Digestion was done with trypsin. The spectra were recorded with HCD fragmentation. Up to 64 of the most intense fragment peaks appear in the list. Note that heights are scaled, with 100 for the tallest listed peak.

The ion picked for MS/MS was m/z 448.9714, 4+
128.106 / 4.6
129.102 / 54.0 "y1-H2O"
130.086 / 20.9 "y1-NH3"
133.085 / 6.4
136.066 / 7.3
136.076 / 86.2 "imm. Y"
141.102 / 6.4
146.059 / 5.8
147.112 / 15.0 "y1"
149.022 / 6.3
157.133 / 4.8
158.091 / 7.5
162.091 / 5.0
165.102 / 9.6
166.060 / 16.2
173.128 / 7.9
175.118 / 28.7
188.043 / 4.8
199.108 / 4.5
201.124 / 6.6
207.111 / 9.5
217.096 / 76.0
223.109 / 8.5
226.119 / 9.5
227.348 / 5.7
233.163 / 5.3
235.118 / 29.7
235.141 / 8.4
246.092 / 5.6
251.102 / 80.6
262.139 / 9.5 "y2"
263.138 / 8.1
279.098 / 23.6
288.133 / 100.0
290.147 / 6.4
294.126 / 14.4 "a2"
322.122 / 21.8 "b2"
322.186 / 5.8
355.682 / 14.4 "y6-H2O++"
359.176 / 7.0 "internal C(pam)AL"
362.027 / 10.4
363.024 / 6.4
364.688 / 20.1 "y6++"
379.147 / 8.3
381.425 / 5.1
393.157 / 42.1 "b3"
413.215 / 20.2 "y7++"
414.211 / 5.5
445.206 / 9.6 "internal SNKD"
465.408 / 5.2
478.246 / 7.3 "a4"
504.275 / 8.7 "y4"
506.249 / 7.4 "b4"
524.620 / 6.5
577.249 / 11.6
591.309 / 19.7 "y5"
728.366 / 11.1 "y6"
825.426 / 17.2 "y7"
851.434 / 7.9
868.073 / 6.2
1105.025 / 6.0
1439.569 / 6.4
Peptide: FC(pam)ALIDYAPHSNKDK - moderate
Precursor neutral mass: 1791.856 Da